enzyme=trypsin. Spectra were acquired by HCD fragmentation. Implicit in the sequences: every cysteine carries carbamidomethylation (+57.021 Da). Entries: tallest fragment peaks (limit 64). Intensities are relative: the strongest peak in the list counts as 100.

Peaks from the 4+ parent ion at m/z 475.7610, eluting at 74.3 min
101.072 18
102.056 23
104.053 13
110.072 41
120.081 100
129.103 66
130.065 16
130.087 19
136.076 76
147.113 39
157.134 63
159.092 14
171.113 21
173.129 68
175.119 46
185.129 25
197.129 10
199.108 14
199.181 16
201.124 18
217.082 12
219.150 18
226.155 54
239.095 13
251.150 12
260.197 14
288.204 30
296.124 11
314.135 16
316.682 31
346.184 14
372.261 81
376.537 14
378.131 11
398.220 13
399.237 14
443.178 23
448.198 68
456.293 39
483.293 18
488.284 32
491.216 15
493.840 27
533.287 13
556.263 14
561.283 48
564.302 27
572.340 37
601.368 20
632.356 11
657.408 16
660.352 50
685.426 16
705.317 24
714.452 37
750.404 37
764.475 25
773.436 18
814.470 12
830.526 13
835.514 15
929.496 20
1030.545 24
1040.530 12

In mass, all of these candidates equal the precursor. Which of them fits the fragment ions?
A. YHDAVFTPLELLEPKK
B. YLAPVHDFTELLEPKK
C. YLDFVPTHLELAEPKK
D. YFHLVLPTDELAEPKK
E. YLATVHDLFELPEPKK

The peptide is YFHLVLPTDELAEPKK (D). In terms of matched b and y ions, the counts are 3 for A, 3 for B, 6 for C, 13 for D and 3 for E.

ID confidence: 0.99
Fragment annotation:
120.081  immonium F
372.261  y(3)
136.076  immonium Y
448.198  b(3)
129.103  y(1)-H2O
157.134  internal LA-CO
226.155  internal PK
660.352  b(5)
561.283  b(4)
110.072  immonium H
147.113  y(1)
572.340  y(5)
564.302  y(10)^2
185.129  internal LA
1030.545  y(9)
102.056  immonium E
443.178  internal PTDE
171.113  internal PT-CO
929.496  y(8)
130.087  y(1)-NH3
773.436  b(6)
483.293  y(4)-H2O
314.135  internal PTD
685.426  y(6)
199.108  internal PT
376.537  y(10)^3
556.263  internal PTDEL
533.287  a(4)
398.220  internal FHL
217.082  internal TD
251.150  internal HL
814.470  y(7)
632.356  a(5)
296.124  internal PTD-H2O